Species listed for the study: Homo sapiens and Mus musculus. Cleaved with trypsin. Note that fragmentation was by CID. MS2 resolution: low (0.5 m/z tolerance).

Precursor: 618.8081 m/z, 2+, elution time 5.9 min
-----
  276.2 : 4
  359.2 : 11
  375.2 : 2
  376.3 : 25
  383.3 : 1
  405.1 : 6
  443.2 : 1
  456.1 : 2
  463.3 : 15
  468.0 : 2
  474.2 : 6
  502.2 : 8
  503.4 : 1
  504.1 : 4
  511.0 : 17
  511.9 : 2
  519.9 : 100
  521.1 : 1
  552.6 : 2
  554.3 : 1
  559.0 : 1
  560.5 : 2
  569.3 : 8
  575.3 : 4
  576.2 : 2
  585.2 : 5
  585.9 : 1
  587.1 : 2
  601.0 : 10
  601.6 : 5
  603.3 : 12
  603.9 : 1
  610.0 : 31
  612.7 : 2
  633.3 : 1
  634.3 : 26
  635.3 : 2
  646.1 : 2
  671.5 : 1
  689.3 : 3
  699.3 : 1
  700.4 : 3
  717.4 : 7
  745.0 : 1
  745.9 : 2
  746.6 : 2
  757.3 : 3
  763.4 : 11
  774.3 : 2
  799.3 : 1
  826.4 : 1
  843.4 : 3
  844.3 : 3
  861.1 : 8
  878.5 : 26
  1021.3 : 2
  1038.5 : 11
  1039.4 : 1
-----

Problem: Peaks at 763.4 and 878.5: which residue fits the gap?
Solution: A difference of 115.1 is observed; it matches aspartate (D), residue mass 115.0.

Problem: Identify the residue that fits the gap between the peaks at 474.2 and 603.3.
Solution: A difference of 129.1 is observed; it matches glutamate (E), residue mass 129.0.

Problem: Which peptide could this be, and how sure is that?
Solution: VVC(+57.02)DENGSK(+229.16)
P(correct): 0.99

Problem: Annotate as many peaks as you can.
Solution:
519.9  y7 2+
610.0  precursor-H2O 2+
634.3  y4
878.5  y6
376.3  y1
511.0  y7-H2O 2+
463.3  y2
603.3  b5
1038.5  y7
763.4  y5
359.2  b3
569.3  y8 2+
717.4  b6
474.2  b4
585.2  b5-H2O
575.3  a5
700.4  b6-NH3
844.3  b8-NH3
689.3  a6
757.3  b7-NH3
843.4  b8-H2O
456.1  b4-H2O
774.3  b7
635.3  y4 M+1
1039.4  y7 M+1

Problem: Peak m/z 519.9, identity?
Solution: Ion: y7 2+. m/z: 519.9. Corresponds to the last 7 residues (CDENGSK), charge 2+.

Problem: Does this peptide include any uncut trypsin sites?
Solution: No missed sites.

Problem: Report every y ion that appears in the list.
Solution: y1, y2, y4, y5, y6, y7 and y8.

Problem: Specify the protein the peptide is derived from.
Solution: Polyadenylate-binding protein 1 (PABPC1, P11940, Homo sapiens), residues 130 to 138; it is shared, with other genes numbering 5.